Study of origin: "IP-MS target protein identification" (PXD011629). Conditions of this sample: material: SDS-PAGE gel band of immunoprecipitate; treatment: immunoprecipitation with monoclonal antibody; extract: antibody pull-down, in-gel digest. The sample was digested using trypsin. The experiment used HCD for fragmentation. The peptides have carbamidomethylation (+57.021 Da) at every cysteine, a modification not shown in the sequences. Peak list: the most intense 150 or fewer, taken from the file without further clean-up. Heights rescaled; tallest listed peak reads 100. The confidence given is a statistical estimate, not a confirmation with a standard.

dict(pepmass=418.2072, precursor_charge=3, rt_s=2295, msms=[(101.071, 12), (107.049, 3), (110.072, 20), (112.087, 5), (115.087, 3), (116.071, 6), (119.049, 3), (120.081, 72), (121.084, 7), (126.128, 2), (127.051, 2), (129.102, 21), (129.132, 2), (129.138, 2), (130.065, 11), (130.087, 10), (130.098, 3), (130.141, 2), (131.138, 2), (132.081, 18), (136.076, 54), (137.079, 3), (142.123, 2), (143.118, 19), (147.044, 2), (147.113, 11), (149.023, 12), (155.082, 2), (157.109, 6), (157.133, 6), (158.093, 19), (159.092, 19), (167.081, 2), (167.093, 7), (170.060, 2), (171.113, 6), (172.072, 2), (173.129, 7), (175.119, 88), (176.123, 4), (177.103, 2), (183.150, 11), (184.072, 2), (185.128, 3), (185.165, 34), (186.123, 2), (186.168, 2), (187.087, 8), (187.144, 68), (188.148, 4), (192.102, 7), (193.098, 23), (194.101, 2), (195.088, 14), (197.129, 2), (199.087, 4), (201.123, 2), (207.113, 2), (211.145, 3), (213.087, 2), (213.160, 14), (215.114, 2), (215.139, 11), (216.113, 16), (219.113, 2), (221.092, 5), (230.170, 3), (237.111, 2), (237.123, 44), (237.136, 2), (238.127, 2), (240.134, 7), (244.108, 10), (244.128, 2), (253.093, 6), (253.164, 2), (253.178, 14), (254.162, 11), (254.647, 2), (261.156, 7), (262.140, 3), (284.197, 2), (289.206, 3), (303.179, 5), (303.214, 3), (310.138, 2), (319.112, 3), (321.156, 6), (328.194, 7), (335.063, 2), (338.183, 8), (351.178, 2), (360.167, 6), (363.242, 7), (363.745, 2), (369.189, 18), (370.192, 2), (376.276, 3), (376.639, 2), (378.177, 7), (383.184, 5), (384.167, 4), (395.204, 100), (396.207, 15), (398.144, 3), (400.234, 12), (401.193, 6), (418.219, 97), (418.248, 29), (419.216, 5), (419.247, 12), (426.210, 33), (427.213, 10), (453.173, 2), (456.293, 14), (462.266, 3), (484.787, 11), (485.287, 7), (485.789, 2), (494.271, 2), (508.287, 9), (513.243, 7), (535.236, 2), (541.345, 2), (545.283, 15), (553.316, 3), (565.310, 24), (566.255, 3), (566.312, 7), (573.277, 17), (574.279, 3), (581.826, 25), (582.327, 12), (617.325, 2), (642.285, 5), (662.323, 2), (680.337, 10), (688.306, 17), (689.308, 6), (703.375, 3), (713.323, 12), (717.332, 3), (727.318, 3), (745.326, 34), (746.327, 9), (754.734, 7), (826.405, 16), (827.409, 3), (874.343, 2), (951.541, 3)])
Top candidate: RPDGFDGLGYR
Posterior probability: 0.99
Molecular formula: C55H81N17O17
Precursor mass error: +0.1 ppm
Share of listed intensity explained: 44%
Backbone bonds with an ion: 9 of 10
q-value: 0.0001
Species: Homo sapiens
Order not shown by the fragments: R1-P2
Peak identities: 175.119: y1, 338.183: y2, 395.204: y3, 508.287: y4, 254.647: y4^2+, 565.310: y5, 680.337: y6, 254.162: b2, 369.189: b3, 426.210: b4, 573.277: b5, 688.306: b6, 745.326: b7, 157.109: y1-H2O, 158.093: y1-NH3, 321.156: y2-NH3, 378.177: y3-NH3, 662.323: y6-H2O, 237.136: b2-NH3, 351.178: b3-H2O, 727.318: b7-H2O, 545.283: a5, 717.332: a7, 143.118: internal GL-CO, 171.113: internal GL, 193.098: internal GY-CO, 213.087: internal PD, 221.092: internal GY, 112.087: R-NH3 immonium, 120.081: F immonium, 136.076: Y immonium, 121.084: F immonium iso1, 137.079: Y immonium iso1, 176.123: y1 iso1, 194.101: internal GY-CO iso1, 370.192: b3 iso1, 396.207: y3 iso1, 427.213: b4 iso1, 566.312: y5 iso1, 574.279: b5 iso1, 689.308: b6 iso1, 746.327: b7 iso1